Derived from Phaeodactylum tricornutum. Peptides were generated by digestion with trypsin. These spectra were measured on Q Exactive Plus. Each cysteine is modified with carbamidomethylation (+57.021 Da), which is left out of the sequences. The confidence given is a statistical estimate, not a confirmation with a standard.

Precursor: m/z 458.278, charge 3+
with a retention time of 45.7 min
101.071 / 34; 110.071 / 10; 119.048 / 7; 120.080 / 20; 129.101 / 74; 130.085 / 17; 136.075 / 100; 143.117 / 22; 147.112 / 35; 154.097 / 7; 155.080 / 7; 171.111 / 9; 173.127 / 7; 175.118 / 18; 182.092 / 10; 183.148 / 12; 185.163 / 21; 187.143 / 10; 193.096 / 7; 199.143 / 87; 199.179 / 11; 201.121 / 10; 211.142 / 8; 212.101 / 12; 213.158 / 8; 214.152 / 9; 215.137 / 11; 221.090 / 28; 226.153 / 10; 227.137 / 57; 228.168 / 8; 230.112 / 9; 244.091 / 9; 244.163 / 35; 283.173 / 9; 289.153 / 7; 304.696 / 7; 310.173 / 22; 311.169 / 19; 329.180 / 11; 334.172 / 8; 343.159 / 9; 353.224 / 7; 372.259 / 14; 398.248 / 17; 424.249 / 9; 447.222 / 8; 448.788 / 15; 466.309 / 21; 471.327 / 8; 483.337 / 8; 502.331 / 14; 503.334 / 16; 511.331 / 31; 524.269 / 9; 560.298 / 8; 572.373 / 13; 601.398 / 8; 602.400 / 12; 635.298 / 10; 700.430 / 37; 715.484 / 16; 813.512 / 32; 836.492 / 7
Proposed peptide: YGIP[Oxidation]LLGATVKPK, 0.90
Mods: oxidation on P4 | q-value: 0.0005 | Protein match: Ribulose bisphosphate carboxylase large chain (rbcL, Q9TK52) | Location: 169-181 | Protein's organism: Phaeodactylum tricornutum | Neutral mass: 1371.812 Da | Stretches of unproven order: Y1-G2, G7-A8
Peaks accounted for:
129.10	y1-H2O
130.09	y1-NH3
136.08	imm Y
147.11	y1
193.10	a2
212.10	internal-GAT-H2O
221.09	b2
226.15	y2-H2O
227.14	y2-NH3
230.11	internal-GAT
244.16	y2
329.18	internal-GATV
334.17	b3
372.26	y3
447.22	b4
471.33	y4
560.30	b5
572.37	y5
700.43	y7
813.51	y8